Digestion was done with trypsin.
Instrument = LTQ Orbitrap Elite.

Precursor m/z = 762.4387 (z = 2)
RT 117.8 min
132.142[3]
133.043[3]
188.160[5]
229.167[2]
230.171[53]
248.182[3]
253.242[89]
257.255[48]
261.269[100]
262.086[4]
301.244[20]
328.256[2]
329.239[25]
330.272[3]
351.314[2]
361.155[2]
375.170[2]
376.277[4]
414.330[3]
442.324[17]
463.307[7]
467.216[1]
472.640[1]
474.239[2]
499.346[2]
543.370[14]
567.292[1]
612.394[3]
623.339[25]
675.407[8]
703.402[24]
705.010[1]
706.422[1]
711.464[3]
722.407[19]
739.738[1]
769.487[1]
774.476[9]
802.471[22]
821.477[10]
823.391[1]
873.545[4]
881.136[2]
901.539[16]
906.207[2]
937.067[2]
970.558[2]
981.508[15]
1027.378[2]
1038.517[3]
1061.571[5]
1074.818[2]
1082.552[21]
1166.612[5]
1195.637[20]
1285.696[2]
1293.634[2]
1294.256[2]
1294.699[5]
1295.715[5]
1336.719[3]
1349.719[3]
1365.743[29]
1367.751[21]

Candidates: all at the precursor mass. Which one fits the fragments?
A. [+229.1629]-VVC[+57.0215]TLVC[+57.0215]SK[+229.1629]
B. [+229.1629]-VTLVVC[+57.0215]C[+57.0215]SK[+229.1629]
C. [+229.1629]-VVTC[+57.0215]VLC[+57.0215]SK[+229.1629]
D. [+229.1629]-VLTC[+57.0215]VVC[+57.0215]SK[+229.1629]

(D)

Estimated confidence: very high, 99%
Annotation: immonium C(cam) at 133.04, tag ion at 230.17, a1+ at 301.24, b1+ at 329.24, int(TC[+57.0215]V) at 361.16, int(LTC[+57.0215]) at 375.17, y1+ at 376.28, a2+ at 414.33, b2+ at 442.32, y2+ at 463.31, int(LTC[+57.0215]V) at 474.24, b3+ at 543.37, y3+ at 623.34, a4+ at 675.41, b4+ at 703.40, y4+ at 722.41, a5+ at 774.48, b5+ at 802.47, y5+ at 821.48, a6+ at 873.55, b6+ at 901.54, y6+ at 981.51, b7+ at 1061.57, y7+ at 1082.55, y8+ at 1195.64